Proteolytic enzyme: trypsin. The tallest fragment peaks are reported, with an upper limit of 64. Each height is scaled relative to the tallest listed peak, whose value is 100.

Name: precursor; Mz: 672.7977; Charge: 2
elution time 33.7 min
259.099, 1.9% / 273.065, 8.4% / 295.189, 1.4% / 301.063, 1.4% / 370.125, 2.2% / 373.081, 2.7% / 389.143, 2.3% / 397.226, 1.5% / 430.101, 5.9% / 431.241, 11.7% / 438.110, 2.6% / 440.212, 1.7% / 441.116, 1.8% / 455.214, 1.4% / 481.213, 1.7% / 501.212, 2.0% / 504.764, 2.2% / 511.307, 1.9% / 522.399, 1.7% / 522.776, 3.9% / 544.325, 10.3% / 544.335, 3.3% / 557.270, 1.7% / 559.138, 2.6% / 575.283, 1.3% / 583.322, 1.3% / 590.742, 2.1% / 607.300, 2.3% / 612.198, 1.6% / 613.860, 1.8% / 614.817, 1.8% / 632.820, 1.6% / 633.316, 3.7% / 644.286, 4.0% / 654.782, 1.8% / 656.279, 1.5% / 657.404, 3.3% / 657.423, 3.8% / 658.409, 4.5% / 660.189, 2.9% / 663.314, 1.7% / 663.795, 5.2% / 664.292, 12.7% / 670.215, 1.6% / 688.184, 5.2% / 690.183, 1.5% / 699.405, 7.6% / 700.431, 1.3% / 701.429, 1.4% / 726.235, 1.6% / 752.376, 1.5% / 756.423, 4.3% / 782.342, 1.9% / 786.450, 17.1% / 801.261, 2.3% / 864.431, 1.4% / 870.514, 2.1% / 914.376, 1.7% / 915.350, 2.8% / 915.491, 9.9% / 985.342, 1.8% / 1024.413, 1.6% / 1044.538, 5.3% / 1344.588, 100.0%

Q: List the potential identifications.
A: GY[Phospho]EEEIIHFK
Certainty: 99%

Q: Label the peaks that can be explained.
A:
1344.588,p
786.450,y6
664.292,p-17^2
431.241,y3
544.325,y4
915.491,y7
273.065,a2
430.101,b3
1044.538,y8
688.184,b5
663.795,p-18^2
644.286,y9^2
522.776,y8^2
657.404,y5
660.189,a5
559.138,b4
801.261,b6
590.742,b9-18^2
301.063,b2

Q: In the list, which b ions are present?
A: b2, b3, b4, b5 and b6.

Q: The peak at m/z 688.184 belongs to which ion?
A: At m/z 688.184: b5, corresponding to the first 5 residues (GYEEE), charge 1+.

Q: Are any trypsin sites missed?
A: None were missed.

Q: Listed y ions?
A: y3, y4, y5, y6, y7, y8 and y9.